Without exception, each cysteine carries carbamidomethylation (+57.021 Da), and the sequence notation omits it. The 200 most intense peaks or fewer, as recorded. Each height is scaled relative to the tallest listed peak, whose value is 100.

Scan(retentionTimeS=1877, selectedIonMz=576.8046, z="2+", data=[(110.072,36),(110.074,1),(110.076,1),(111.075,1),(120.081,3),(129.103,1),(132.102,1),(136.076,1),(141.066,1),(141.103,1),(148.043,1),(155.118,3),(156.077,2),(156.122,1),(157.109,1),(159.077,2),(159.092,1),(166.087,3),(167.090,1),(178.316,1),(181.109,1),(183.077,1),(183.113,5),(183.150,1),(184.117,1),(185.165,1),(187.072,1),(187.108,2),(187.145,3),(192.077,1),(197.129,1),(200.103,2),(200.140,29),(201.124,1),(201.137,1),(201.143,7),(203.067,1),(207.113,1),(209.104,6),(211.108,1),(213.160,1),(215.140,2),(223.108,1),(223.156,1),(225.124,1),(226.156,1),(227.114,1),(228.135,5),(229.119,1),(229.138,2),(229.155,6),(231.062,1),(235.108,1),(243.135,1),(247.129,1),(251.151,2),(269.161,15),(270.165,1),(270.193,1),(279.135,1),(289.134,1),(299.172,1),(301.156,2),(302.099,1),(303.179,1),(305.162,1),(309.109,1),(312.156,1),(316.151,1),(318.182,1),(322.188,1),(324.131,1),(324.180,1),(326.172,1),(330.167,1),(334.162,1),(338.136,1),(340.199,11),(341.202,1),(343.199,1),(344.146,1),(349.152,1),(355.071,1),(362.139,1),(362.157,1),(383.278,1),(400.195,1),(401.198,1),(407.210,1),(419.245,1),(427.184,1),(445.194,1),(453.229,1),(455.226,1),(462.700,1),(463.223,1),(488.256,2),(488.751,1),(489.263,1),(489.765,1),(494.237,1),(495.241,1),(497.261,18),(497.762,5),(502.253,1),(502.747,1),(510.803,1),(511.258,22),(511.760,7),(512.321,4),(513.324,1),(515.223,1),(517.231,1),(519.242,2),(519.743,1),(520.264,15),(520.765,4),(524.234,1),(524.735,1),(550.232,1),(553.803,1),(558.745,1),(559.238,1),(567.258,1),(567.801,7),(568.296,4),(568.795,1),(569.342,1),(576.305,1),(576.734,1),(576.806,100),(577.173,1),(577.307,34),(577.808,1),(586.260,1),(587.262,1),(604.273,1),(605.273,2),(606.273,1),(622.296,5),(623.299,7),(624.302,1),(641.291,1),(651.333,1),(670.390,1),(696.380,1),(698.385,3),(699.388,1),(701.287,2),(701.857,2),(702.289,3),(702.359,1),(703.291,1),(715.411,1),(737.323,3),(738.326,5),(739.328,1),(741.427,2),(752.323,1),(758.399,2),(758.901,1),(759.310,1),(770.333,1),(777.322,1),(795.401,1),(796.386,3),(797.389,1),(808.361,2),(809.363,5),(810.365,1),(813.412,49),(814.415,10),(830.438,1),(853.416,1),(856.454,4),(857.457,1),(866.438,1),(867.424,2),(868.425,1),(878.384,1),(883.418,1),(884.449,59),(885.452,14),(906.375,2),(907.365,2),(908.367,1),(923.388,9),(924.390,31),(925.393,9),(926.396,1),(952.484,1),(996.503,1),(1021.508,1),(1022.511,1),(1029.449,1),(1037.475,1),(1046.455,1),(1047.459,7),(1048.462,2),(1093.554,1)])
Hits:
* RLLEGEDAHL (confidence 0.99)
Precursor error: +1.0 ppm | Explained intensity: 58% | Cleavages seen: 9 of 9 | Measured neutral mass: 1151.595 Da | Order not fixed by the main ion series: none
Assigned peaks: 110.072 [Imm-H], 111.075 [Imm-H iso1], 132.102 [y1], 159.077 [internal EG-CO], 181.109 [internal AH-CO], 187.072 [internal EG], 209.104 [internal AH], 215.140 [internal LE-CO], 225.124 [internal LE-H2O], 243.135 [internal LE], 251.151 [y2-H2O], 269.161 [y2], 270.165 [y2 iso1], 270.193 [b2], 302.099 [internal GED], 322.188 [y3-H2O], 324.131 [internal DAH], 340.199 [y3], 341.202 [y3 iso1], 383.278 [b3], 407.210 [b7²⁺], 455.226 [y4], 502.253 [b9-H2O²⁺], 502.747 [b9-NH3²⁺], 511.258 [b9²⁺], 511.760 [b9²⁺ iso1], 512.321 [b4], 513.324 [b4 iso1], 567.801 [precursor-H2O²⁺], 569.342 [b5], 576.806 [precursor²⁺], 577.307 [precursor²⁺ iso1], 577.808 [precursor²⁺ iso2], 641.291 [y6], 670.390 [a6], 698.385 [b6], 699.388 [b6 iso1], 752.323 [y7-H2O], 770.333 [y7], 795.401 [b7-H2O], 796.386 [b7-NH3], 797.389 [b7-NH3 iso1], 813.412 [b7], 814.415 [b7 iso1], 856.454 [a8], 857.457 [a8 iso1], 866.438 [b8-H2O], 867.424 [b8-NH3], 868.425 [b8-NH3 iso1], 883.418 [y8], 884.449 [b8], 885.452 [b8 iso1], 996.503 [y9], 1021.508 [b9], 1022.511 [b9 iso1]

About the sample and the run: This sample is of Homo sapiens origin. Experimental condition: method: Orbitrap Fusion Lumos, chymotrypsin digest, EThcD. Proteins were cut into peptides with chymotrypsin. Ion dissociation was performed by HCD.